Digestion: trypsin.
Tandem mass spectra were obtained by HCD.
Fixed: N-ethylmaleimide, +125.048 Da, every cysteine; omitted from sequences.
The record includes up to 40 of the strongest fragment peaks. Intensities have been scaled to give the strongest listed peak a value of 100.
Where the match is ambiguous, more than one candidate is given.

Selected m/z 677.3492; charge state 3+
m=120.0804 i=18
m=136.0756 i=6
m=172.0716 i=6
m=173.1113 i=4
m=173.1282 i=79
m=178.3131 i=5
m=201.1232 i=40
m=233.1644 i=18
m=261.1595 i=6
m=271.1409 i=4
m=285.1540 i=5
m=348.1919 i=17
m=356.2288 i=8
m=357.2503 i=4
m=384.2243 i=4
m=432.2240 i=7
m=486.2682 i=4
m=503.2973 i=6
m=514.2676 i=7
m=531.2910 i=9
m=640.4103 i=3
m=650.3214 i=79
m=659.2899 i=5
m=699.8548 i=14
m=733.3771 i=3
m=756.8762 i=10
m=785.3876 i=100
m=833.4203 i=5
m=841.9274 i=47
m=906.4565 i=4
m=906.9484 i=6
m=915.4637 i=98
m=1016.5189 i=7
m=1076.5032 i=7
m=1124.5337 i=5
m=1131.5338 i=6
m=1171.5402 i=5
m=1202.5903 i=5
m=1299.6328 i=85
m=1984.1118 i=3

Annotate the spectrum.
357.2503 = y3 +PLK | 1016.5189 = y8 | 1202.5903 = y10 +AD | 1299.6328 = y11 +P | 650.3214 = y11^2+ | 699.8548 = y12^2+ +V | 756.8762 = y13^2+ +N | 785.3876 = y14^2+ +G | 841.9274 = y15^2+ +L | 915.4637 = y16^2+ +F | 201.1232 = b2 +TV | 348.1919 = b3 +F | 833.4203 = y15-NH3^2+ | 906.4565 = y16-H2O^2+ | 906.9484 = y16-NH3^2+ | 173.1282 = a2 | 172.0716 = int GN | 233.1644 = int FL-CO | 261.1595 = int FL | 271.1409 = int GNV | 285.1540 = int LGN | 384.2243 = int LGNV | 432.2240 = int FLGN | 120.0804 = F immonium

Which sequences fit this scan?
  TVFLGNVPADCSTSRPLK [firm]

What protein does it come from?
Nucleolar protein 12 (AAT19DRAFT_12055, A0A2T0AF61, Rhodotorula toruloides), residues 219 to 236 (not unique: other genes encoding it, 2).

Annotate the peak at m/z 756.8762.
The ion y13^2+ accounts for m/z 756.8762: the last 13 residues (NVPADCSTSRPLK), charge 2+.